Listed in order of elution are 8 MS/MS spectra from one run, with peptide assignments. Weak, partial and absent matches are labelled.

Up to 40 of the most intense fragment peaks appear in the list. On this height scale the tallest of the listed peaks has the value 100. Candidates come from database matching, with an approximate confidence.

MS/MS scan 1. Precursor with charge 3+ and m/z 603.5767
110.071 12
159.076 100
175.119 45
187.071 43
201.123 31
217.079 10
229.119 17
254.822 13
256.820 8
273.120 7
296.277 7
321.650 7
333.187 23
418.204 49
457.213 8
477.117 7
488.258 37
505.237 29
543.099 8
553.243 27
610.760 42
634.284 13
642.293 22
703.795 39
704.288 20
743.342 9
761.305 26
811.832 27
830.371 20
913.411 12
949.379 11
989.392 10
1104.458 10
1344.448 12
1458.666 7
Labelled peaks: y1 (175.119), y4 (418.204), y6 (634.284), y9 (949.379), y10²⁺ (553.243), y11²⁺ (610.760), y13²⁺ (703.795), y14²⁺ (761.305), y15²⁺ (811.832), b2 (187.071), y2-NH3 (273.120), a2 (159.076)
Best candidate: DATDADDRGEETDGADR
P(correct): 0.99
Not ruled out: none found
Species: Haloferax volcanii; Stretches of unproven order: D1-A2, A5-D6, G9-E11, T12-D13, G14-D16

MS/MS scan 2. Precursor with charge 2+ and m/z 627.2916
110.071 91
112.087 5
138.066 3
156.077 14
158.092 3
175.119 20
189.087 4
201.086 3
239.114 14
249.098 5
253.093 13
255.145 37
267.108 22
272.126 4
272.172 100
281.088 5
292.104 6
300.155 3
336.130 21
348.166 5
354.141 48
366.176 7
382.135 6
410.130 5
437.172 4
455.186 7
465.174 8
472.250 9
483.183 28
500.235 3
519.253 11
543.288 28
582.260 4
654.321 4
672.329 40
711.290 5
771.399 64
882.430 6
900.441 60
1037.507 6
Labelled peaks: y1 (175.119), y2 (272.172), y4 (472.250), y5 (543.288), y6 (672.329), y7 (771.399), y8 (900.441), y9 (1037.507), y9²⁺ (519.253), b3 (354.141), b4 (483.183), b6 (711.290), y1-NH3 (158.092), y2-NH3 (255.145), y6-H2O (654.321), y8-H2O (882.430), b3-H2O (336.130), b4-H2O (465.174), a2 (189.087), a4 (455.186), internal EA (201.086), internal HE-CO (239.114), internal HE-H2O (249.098), internal DH (253.093), internal HE (267.108), internal EAA (272.126), internal VEA (300.155), internal HEV-H2O (348.166), internal HEV (366.176), internal DHE (382.135), imm(H) (110.071), imm(R-NH3) (112.087)
Best candidate: TDHEVEAAEPR
P(correct): 0.99
Not ruled out: none found
Stretches of unproven order: T1-D2, A8-E9

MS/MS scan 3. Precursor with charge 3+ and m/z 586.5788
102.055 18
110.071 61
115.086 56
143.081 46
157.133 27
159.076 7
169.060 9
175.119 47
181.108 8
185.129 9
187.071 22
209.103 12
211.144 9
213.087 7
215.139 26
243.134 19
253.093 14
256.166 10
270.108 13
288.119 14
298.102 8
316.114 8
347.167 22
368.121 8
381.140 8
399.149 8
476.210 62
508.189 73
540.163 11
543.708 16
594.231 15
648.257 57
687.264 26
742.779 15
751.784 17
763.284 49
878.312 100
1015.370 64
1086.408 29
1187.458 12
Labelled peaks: y1 (175.119), y3 (347.167), y4 (476.210), y6 (648.257), y7 (763.284), y8 (878.312), y9 (1015.370), y9²⁺ (508.189), y10 (1086.408), y10²⁺ (543.708), y11 (1187.458), y11²⁺ (594.231), y13²⁺ (687.264), y14²⁺ (751.784), b2 (143.081), b3 (256.166), y14-H2O²⁺ (742.779), a2 (115.086), internal AL-CO (157.133), internal EG-CO (159.076), internal EG-H2O (169.060), internal AH-CO (181.108), internal AL (185.129), internal EG (187.071), internal AH (209.103), internal LE-CO (215.139), internal LE (243.134), internal HD (253.093), internal GET-H2O (270.108), internal GET (288.119), internal EGE-H2O (298.102), internal EGE (316.114), internal HDD (368.121), imm(E) (102.055), imm(H) (110.071)
Best candidate: AALEGETAHDDGDEGDR
P(correct): 0.99
Not ruled out: none found
Species: Haloferax volcanii; Stretches of unproven order: G5-E6, G12-D13, G15-D16

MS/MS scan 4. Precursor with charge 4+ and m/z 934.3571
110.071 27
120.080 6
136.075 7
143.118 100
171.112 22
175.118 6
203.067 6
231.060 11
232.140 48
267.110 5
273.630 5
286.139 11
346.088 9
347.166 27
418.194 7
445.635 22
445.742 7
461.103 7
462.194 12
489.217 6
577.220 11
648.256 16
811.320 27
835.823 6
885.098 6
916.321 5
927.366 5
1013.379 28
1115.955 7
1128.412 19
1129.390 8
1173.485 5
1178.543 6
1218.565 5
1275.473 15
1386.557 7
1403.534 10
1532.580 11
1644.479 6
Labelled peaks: y1 (175.118), y2 (232.140), y3 (347.166), y4 (462.194), y5 (577.220), y6 (648.256), y7 (811.320), y9 (1013.379), y10 (1128.412), y11 (1275.473), y12 (1403.534), y13 (1532.580), b2 (171.112), b3 (286.139), a2 (143.118), internal DS (203.067), internal DD (231.060), internal EH (267.110), internal DDD (346.088), imm(H) (110.071), imm(F) (120.080), imm(Y) (136.075)
Best candidate: GLDDDDAM(ox)FEEHDHHGEVHEQFDSDYADDDGR
P(correct): 0.90
Not ruled out: none found
Species: Haloferax volcanii; Stretches of unproven order: G1-L2, D4-H19, S24-D25

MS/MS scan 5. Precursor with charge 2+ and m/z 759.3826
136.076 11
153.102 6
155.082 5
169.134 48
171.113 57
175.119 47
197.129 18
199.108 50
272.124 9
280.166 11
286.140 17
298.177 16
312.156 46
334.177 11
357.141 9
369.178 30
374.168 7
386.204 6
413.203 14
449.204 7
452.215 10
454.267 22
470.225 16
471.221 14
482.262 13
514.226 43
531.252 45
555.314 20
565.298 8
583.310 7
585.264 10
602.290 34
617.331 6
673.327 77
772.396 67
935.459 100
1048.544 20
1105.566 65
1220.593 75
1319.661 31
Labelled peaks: y1 (175.119), y5 (531.252), y6 (602.290), y7 (673.327), y8 (772.396), y9 (935.459), y10 (1048.544), y11 (1105.566), y12 (1220.593), y13 (1319.661), b2 (199.108), b3 (298.177), b4 (413.203), b5 (470.225), b6 (583.310), y5-NH3 (514.226), y6-NH3 (585.264), b3-H2O (280.166), b5-H2O (452.215), b6-H2O (565.298), a2 (171.113), a6 (555.314), internal PV-CO (169.134), internal PV (197.129), internal VDG (272.124), internal DGL (286.140), internal PVD (312.156), internal GLY (334.177), internal PSGD (357.141), internal PVDG (369.178), internal DGLY (449.204), internal PVDGL (482.262), imm(Y) (136.076)
Best candidate: TPVDGLYVAAPSGDR
P(correct): 0.99
Not ruled out: none found
Stretches of unproven order: T1-P2, P11-D14

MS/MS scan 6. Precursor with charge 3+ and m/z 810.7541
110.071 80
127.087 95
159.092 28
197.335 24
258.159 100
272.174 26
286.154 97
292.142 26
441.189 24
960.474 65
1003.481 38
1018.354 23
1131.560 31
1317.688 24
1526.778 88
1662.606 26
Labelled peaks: y2 (272.174), y8 (960.474), y14 (1526.778), b2 (286.154), a2 (258.159), internal PGH (292.142), imm(H) (110.071), imm(W) (159.092)
Best candidate: VWVVEPGHPIADGLPESFEVPR
P(correct): 0.60
Not ruled out: none found

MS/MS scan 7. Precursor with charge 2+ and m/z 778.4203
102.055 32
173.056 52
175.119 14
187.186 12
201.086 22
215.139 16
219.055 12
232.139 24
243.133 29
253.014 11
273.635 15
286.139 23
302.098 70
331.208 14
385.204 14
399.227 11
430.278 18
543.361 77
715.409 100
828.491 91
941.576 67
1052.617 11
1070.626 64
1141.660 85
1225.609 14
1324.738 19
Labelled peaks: y1 (175.119), y2 (232.139), y3 (331.208), y4 (430.278), y5 (543.361), y7 (715.409), y8 (828.491), y9 (941.576), y10 (1070.626), y11 (1141.660), b2 (173.056), b3 (302.098), y10-H2O (1052.617), internal AE (201.086), internal EL-CO (215.139), internal EL (243.133), internal LGD (286.139), imm(E) (102.055)
Best candidate: GDELAELLGDLVVGR
P(correct): 0.99
Not ruled out: none found
Species: Haloferax volcanii; Stretches of unproven order: G1-D2, G9-D10

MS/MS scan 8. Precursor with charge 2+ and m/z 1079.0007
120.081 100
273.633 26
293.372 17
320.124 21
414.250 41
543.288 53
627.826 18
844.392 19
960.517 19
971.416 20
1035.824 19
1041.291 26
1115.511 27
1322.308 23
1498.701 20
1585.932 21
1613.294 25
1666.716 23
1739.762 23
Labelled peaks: y4 (414.250), y5 (543.288), y7 (844.392), b3 (320.124), imm(F) (120.081)
Best candidate: GDFVSAFFEVVDWDEPAAR
P(correct): 0.60
Not ruled out: none found

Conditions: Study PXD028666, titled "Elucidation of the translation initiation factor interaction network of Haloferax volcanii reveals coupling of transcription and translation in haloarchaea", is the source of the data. Taxon: Haloferax volcanii. Nickel-chelating Sepharose affinity eluates dialyzed, trypsin digested, C18 desalted; nanoLC on 50 cm C18 column, Orbitrap Velos Pro, data-dependent CID or HCD MS/MS; Proteome Discoverer SEQUEST search. Digestion enzyme: trypsin. Spectra were recorded on LTQ Orbitrap Velos using HCD fragmentation.